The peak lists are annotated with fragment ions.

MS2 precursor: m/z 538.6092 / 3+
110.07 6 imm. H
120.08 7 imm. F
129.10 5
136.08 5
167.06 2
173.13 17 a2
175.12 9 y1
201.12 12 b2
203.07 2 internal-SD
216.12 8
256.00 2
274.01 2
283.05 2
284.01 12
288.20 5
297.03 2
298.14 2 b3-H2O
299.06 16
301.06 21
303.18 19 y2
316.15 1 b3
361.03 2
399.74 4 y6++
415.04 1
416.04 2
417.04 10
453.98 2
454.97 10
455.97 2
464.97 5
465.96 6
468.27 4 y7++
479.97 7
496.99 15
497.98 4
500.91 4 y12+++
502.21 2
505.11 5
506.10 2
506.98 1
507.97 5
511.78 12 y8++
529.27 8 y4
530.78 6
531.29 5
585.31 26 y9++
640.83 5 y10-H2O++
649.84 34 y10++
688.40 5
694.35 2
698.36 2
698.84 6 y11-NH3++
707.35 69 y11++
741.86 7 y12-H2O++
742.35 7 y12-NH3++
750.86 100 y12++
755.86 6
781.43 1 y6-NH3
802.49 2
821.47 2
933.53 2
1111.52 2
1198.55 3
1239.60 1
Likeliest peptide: LSDEFSHLRPEQR, near certain
Modified residues: none
Calculated mass: 1612.7958 Da
Mass error: +6.2 ppm
Explained intensity: 64%
Bond coverage: 10 of 12
Source protein: Structural maintenance of chromosomes protein 3 (SMC3, Q9UQE7)
Position in protein: 49-61
Order not fixed by the main ion series: L8-R9, P10-E11

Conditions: Biological source: Homo sapiens. Fragmentation: HCD.